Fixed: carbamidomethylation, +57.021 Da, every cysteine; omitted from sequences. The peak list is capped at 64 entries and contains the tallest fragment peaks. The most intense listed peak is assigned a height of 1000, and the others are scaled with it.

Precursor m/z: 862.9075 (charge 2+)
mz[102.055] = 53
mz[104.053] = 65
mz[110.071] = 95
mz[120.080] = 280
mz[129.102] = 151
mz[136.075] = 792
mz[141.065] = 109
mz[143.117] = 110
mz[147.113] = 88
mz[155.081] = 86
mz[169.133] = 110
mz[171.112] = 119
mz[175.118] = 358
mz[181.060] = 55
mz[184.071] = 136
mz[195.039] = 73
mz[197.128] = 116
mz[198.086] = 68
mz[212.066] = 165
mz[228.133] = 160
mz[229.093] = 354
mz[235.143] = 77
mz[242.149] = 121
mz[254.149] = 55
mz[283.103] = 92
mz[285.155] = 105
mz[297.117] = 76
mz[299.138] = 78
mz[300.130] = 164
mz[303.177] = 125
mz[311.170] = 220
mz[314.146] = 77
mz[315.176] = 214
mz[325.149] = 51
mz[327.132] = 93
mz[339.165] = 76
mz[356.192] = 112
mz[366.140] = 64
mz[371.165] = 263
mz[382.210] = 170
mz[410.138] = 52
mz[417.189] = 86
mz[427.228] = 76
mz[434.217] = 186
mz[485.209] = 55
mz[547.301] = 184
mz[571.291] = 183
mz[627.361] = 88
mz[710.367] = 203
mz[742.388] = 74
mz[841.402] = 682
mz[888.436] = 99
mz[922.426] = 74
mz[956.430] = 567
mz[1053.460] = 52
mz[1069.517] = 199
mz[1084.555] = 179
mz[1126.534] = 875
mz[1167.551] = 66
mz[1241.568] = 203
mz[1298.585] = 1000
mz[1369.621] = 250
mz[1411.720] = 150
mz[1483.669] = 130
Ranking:
* AGLNAGDGIDMYLMQR [99%]
Molecular formula: C72H117N21O24S2
Monoisotopic mass: 1723.8022 Da
Cleavages seen: 13 of 15
Stretches of unproven order: A1-L3
Interpreted peaks: y1 at 175.118, y2 at 303.177, y3 at 434.217, y4 at 547.301, y5 at 710.367, y6 at 841.402, y7 at 956.430, y8 at 1069.517, y9 at 1126.534, y10 at 1241.568, y11 at 1298.585, y12 at 1369.621, y13 at 1483.669, b3 at 242.149, b4 at 356.192, b5 at 427.228, y3-NH3 at 417.189, b4-NH3 at 339.165, GL-CO internal at 143.117, GL internal at 171.112, LN internal at 228.133, GLN internal at 285.155, DMY internal at 410.138, immonium M at 104.053, immonium Y at 136.075
Likely also present: NNATAGFYYVAPSGTIDVDHMIVK (3+, m/z 861.76): y1 at 147.113, b2 at 229.093, b3 at 300.130, y5 at 627.361, y6 at 742.388, y13 at 1411.720

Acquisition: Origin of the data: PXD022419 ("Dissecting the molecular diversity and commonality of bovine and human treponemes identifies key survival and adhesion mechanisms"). The sample: material: cell pellet. The digestion used trypsin. The instrument in this experiment was Q Exactive.